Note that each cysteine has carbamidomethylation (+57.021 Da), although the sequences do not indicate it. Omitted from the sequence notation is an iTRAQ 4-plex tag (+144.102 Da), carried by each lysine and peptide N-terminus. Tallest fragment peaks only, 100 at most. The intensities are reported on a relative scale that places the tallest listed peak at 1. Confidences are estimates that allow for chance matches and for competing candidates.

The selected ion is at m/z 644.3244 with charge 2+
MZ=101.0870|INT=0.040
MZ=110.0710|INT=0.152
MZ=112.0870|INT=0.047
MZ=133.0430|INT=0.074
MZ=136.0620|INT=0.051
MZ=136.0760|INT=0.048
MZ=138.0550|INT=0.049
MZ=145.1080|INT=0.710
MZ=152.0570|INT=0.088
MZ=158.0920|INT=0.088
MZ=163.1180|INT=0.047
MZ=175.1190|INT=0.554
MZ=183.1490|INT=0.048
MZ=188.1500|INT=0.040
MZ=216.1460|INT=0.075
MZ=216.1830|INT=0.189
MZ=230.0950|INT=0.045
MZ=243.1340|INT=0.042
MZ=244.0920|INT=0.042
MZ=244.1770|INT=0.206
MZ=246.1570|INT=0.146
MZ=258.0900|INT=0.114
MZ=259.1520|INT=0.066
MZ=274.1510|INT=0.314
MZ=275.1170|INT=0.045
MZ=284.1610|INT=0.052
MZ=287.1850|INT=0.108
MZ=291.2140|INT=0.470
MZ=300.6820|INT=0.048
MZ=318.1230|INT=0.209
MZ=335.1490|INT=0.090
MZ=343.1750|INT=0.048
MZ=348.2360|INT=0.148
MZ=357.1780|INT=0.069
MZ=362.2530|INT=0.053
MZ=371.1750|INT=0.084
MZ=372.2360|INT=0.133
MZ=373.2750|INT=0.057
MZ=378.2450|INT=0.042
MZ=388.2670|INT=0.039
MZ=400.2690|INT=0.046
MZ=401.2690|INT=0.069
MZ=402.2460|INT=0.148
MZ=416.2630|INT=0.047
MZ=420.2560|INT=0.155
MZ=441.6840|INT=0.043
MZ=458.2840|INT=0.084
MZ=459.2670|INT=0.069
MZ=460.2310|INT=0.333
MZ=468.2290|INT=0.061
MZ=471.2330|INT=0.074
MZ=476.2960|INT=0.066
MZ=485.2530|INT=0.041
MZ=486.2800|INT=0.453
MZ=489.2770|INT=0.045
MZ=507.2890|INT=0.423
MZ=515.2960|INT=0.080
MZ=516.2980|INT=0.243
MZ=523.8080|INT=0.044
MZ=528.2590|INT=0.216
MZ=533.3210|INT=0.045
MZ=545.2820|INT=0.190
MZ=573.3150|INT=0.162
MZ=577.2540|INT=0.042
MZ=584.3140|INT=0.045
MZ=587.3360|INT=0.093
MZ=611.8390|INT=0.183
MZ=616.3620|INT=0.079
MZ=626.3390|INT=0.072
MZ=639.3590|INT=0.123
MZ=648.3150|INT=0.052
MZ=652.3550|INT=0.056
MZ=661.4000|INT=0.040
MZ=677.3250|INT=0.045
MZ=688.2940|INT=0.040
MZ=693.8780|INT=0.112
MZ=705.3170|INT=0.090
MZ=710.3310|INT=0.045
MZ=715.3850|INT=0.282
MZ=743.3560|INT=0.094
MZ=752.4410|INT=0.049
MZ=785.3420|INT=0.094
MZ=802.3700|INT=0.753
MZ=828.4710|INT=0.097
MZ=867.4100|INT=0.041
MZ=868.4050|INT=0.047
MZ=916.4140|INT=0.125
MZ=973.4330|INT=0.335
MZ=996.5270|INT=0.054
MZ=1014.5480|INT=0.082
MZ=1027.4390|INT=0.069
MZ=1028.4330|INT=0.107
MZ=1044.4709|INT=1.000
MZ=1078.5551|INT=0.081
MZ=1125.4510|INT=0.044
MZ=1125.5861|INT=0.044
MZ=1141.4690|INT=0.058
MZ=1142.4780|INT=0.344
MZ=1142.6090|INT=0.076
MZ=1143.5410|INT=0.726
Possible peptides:
1. VAGNPCPICR	confident, 99%
Modifications: only the fixed ones
Calculated monoisotopic mass: 1286.6345 Da
Share of listed intensity explained: 43%
Bond coverage: 8 of 9
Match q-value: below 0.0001
Precursor neutral mass: 1286.634 Da
Order taken from the database: P7-I8
Fragment ions: 112.0870 immonium R-NH3 | 133.0430 immonium C(cam) | 145.1080 tag ion | 158.0920 y1-NH3 | 175.1190 y1 | 216.1830 a1 | 244.1770 b1 | 318.1230 y2-NH3 | 335.1490 y2 | 371.1750 int(CPI) | 372.2360 b3 | 458.2840 a4 | 468.2290 int(PCPI) | 486.2800 b4 | 528.2590 y4-NH3 | 545.2820 y4 | 688.2940 y5-NH3 | 705.3170 y5 | 743.3560 b6 | 785.3420 y6-NH3 | 802.3700 y6 | 916.4140 y7 | 973.4330 y8 | 1027.4390 y9-NH3 | 1044.4709 y9

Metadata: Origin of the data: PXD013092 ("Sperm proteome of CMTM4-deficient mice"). The sample was sourced from Mus musculus. Conditions of this sample: material: sperm; itraq mix: Cmtm4 knockout and wild type. The digest was prepared with trypsin. Measurements were performed with Q Exactive as the instrument.